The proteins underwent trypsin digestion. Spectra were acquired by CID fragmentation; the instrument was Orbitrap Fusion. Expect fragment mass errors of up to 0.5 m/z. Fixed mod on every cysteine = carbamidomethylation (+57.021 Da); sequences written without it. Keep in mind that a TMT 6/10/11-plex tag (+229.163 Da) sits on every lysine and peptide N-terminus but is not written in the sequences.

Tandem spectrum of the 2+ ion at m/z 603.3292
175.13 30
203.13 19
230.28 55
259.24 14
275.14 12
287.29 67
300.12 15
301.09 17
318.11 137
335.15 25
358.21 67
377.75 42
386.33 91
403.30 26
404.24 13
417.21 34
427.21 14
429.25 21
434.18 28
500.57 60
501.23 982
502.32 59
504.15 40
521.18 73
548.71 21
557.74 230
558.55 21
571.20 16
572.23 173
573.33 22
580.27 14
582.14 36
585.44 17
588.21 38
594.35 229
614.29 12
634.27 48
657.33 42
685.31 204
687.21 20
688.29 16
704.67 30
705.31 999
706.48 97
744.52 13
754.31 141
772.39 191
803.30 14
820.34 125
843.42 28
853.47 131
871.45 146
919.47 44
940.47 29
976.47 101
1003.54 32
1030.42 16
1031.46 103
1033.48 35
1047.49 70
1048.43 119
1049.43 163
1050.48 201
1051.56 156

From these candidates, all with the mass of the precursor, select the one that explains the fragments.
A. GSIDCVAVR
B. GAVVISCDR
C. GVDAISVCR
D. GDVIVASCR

Option: C; peptide: GVDAISVCR. The matched b and y ions number 5 for A, 5 for B, 17 for C and 9 for D.

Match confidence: 99%
What each peak is:
m/z 175.13: y1
m/z 318.11: y2-NH3 or y5++
m/z 335.15: y2
m/z 358.21: a2
m/z 386.33: b2
m/z 417.21: y3-NH3
m/z 434.18: y3
m/z 501.23: b3
m/z 502.32: b3 isotope
m/z 504.15: y4-NH3
m/z 521.18: y4
m/z 572.23: b4
m/z 573.33: b4 isotope
m/z 594.35: parent-H2O++
m/z 634.27: y5
m/z 657.33: a5
m/z 685.31: b5
m/z 705.31: y6
m/z 706.48: y6 isotope
m/z 754.31: b6-H2O
m/z 772.39: b6
m/z 820.34: y7
m/z 843.42: a7
m/z 853.47: b7-H2O
m/z 871.45: b7
m/z 919.47: y8
m/z 1003.54: a8
m/z 1031.46: b8